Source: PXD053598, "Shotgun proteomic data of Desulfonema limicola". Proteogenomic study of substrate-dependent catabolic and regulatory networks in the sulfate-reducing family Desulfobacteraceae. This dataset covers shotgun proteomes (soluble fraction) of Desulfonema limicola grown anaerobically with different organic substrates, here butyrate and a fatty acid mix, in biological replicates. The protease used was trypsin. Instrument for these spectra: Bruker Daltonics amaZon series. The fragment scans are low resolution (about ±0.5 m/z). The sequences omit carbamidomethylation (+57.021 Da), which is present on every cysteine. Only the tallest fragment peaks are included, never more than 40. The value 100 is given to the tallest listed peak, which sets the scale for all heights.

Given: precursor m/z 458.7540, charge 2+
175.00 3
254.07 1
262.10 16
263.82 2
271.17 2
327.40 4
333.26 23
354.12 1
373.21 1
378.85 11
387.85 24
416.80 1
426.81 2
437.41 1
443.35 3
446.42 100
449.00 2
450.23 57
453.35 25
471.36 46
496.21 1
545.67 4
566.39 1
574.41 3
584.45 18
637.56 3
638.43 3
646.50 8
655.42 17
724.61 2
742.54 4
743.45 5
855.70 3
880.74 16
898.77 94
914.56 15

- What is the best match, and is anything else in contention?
  AAQTVLASR
Estimated confidence: 99%

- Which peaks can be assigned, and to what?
  262.10 [y2]; 333.26 [y3]; 378.85 [y7-H2O(2+)]; 387.85 [y7(2+)]; 443.35 [a5]; 446.42 [y4]; 450.23 [prec-H2O(2+)]; 453.35 [b5-H2O]; 471.36 [b5]; 566.39 [b6-H2O]; 584.45 [b6]; 637.56 [b7-H2O]; 646.50 [y6]; 655.42 [b7]; 742.54 [b8]